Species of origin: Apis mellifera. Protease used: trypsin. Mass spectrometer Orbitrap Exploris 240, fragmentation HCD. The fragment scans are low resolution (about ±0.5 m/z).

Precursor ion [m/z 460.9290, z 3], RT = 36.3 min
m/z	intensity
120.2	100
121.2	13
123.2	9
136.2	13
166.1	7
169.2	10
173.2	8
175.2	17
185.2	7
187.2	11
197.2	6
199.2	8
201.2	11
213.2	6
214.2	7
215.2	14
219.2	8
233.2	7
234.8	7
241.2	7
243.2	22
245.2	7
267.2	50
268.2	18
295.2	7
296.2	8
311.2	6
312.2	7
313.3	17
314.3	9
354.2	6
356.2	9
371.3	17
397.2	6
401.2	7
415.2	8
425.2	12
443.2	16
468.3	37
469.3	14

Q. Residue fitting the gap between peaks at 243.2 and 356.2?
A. Taking the difference yields 113.0, in agreement with leucine or isoleucine (L/I), residue mass 113.1.

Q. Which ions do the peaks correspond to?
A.
  175.2 y1 +R
  371.3 y3 +PV
  468.3 y4 +P
  243.2 b2 +IE
  356.2 b3 +I
  354.2 y3-NH3
  215.2 a2

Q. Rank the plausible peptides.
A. IEILSVEEPPVR
Confidence in the match: confident

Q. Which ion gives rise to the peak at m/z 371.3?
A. Identity of m/z 371.3: y3 - the last 3 residues (PVR), charge 1+.

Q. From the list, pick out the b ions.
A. b2 and b3.

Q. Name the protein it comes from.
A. Electron transfer flavoprotein subunit beta (410308, A0A7M7R479), residues 220 to 231.

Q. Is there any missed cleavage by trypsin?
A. None.